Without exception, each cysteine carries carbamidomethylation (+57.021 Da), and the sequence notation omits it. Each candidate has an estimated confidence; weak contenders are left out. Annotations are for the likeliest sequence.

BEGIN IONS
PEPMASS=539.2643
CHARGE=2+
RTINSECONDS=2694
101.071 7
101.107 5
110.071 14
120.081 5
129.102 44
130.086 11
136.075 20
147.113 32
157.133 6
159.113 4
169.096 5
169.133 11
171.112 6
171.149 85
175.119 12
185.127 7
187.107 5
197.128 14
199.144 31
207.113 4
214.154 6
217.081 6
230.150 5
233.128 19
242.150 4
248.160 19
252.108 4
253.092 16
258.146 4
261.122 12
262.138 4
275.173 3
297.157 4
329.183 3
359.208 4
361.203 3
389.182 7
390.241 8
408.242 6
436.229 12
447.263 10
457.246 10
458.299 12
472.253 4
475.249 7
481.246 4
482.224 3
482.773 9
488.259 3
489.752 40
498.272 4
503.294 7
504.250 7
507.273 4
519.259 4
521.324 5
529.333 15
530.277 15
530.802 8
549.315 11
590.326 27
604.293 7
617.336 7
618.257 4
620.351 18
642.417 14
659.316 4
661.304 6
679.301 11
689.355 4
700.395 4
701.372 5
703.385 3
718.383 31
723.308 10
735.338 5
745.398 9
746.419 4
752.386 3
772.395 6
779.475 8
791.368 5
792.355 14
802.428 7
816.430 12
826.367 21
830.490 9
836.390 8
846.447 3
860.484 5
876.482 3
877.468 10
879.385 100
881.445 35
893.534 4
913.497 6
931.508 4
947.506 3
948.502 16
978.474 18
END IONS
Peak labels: y1 +K (147.113), y2 +D (262.138), y3 +V (361.203), y4 +N (475.249), y5 +E (604.293), y6 +M (735.338), y7 +G (792.355), y8 +S (879.385), b2 +VV (199.144), y1-H2O (129.102), y1-NH3 (130.086), a2 (171.149), Imm-K (101.107)
Candidate: VVSGMENVDK (99%)
Formula: C44H76N12O17S
Calculated monoisotopic mass: 1076.5172 Da
Mass error: -2.9 ppm
Cleavages seen: 8 of 9
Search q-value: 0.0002
Order not fixed by the main ion series: none
Looks chimeric with: LANHIAPITK, 2+, precursor 539.32. Ions: b2 (185.127), y2 (248.160), b4 (436.229), y4 (458.299), y5 (529.333), b5 (549.315), b6 (620.351), y6 (642.417), y7 (779.475), b8 (830.490)

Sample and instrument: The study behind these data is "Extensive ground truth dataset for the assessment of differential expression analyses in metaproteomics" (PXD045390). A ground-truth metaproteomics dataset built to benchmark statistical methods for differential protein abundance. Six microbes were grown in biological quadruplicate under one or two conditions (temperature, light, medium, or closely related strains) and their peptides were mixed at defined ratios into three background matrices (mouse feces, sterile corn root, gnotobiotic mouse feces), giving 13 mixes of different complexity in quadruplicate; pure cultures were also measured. Enzyme: trypsin. For these measurements the instrument was Orbitrap Exploris 480 and fragmentation was done by HCD.